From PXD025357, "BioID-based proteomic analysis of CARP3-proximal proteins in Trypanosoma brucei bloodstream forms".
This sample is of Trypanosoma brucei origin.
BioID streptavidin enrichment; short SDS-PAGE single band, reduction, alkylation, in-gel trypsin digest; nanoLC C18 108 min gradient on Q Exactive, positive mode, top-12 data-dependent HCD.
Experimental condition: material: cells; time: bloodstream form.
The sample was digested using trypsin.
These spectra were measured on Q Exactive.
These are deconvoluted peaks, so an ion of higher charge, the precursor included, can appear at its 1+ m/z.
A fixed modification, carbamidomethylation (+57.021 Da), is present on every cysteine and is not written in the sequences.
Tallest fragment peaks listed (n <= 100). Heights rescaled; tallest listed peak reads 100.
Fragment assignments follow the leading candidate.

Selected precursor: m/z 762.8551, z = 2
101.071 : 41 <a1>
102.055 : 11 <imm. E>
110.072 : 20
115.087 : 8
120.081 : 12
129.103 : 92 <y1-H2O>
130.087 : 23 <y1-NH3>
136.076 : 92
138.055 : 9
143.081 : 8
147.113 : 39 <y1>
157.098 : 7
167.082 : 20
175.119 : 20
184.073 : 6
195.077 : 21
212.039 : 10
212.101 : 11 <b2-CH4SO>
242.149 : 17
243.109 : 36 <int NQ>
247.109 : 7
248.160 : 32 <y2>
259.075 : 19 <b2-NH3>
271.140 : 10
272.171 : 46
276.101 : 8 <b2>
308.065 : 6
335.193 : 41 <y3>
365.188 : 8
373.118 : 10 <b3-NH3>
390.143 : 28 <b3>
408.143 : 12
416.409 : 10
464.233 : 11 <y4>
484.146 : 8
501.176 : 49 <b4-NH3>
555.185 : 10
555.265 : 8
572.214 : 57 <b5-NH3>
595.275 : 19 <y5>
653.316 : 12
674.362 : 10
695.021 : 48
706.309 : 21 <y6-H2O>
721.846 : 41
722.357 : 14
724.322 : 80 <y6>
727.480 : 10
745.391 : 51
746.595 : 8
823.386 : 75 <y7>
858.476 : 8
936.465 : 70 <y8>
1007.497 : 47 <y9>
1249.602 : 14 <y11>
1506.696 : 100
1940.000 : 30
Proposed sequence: QM(ox)NQALVEMESTK (prob. 99%)
Chemical formula: C61H105N17O24S2
Error: -0.2 ppm
Share of listed intensity explained: 54%
Bonds covered: 11 of 12
Protein's organism: Trypanosoma brucei
Measured neutral mass: 1523.696 Da